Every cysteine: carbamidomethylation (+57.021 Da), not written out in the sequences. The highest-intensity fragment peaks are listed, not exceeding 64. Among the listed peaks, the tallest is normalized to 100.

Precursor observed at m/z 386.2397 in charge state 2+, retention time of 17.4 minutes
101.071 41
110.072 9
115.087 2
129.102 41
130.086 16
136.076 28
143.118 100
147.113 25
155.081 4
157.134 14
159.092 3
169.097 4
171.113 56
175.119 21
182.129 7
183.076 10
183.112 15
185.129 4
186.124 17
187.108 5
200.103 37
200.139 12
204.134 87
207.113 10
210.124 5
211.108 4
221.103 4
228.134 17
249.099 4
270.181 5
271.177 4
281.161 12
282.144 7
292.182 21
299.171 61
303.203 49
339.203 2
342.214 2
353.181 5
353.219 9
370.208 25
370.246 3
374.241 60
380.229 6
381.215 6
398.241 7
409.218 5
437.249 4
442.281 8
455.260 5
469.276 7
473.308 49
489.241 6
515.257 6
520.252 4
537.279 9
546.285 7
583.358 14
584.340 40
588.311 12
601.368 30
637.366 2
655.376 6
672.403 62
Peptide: VAQVAVGK, almost certain
Formula: C34H62N10O10 | Theoretical neutral mass: 770.4650 Da | Error: -0.2 ppm | Matched intensity: 77% | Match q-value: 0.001 | Neutral mass: 770.465 Da | Stretches of unproven order: none
Identified fragments: y1 147.113; y2 204.134; y3 303.203; y4 374.241; y5 473.308; y6 601.368; y7 672.403; b2 171.113; b3 299.171; b4 398.241; b5 469.276; y1-H2O 129.102; y1-NH3 130.086; y2-H2O 186.124; y2-NH3 187.108; y6-NH3 584.340; y7-NH3 655.376; b3-H2O 281.161; b3-NH3 282.144; b4-H2O 380.229; b4-NH3 381.215; a2 143.118; a3 271.177; a4 370.246; internal-AQ 200.103; internal-QV-CO 200.139; internal-QV 228.134; internal-VAV 270.181; internal-AQVA 370.208; Imm-Q 101.071

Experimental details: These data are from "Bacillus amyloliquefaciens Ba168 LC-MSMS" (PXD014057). This sample is of Bacillus amyloliquefaciens origin. Conditions of this sample: strain: Ba168 (CGMCC 6462); material: culture supernatant proteins; medium: inorganic nitrogen medium (glucose, ammonium sulfate); time: 72 h; extract: ammonium sulfate precipitate, tryptic digest. Protein digestion was performed with trypsin. MS/MS acquired on Q Exactive.